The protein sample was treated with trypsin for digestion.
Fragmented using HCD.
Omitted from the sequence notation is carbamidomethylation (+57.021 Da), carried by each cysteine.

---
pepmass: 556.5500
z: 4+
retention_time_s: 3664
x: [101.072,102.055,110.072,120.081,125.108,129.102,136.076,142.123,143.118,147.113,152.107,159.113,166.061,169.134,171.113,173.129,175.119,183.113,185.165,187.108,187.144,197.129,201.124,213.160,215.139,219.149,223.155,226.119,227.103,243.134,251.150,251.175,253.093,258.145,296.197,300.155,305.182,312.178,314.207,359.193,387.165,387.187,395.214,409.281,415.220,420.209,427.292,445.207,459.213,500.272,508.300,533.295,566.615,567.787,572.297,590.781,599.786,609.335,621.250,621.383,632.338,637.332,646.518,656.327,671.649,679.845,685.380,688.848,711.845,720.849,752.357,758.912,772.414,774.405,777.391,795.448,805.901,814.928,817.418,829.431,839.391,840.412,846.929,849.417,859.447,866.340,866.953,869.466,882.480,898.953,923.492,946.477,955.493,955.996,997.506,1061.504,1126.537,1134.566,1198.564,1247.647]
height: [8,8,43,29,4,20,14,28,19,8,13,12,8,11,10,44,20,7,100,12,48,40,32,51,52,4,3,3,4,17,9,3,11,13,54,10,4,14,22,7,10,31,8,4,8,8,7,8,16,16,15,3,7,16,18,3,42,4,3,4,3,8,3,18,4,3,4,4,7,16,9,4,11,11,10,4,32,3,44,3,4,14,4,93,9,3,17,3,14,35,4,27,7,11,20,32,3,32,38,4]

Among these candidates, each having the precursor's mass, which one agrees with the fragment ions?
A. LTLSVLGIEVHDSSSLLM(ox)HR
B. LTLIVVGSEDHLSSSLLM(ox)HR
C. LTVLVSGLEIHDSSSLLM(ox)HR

(C)
Counting the matched b and y ions gives 13 for A, 12 for B and 24 for C.

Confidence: 99%
Peak labels:
Imm-E 102.055
Imm-H 110.072
internal-GL-CO 143.118
internal-VS-CO 159.113
internal-GL 171.113
internal-TV-CO 173.129
y1 175.119
internal-TV-H2O 183.113
internal-VL-CO 185.165
internal-VS 187.108
a2 187.144
b2-H2O 197.129
internal-TV 201.124
internal-VL 213.160
b2 215.139
internal-IH-CO 223.155
internal-LE 243.134
internal-IH 251.150
internal-HD 253.093
y6^3 258.145
b3-H2O 296.197
internal-GLE 300.155
y2 312.178
b3 314.207
internal-SGLE 387.187
y3-CH4SO 395.214
b4-H2O 409.281
b4 427.292
y3 459.213
y4-CH4SO 508.300
y15^3 566.615
y10-CH4SO^2 567.787
y4 572.297
y10-H2O^2 590.781
y10^2 599.786
y5-CH4SO 621.383
y17^3 637.332
y11^2 656.327
y5 685.380
y12-CH4SO^2 688.848
y12-H2O^2 711.845
y12^2 720.849
y6 772.414
y13^2 777.391
y7-CH4SO 795.448
y14^2 805.901
y15-CH4SO^2 817.418
y15-H2O^2 840.412
y15^2 849.417
y7 859.447
y16-CH4SO^2 866.953
y8-CH4SO 882.480
y16^2 898.953
y17-CH4SO^2 923.492
y8 946.477
y17^2 955.493
y17^2 isotope 955.996
y9-CH4SO 997.506
y9 1061.504
y10-CH4SO 1134.566
y10 1198.564
y11-CH4SO 1247.647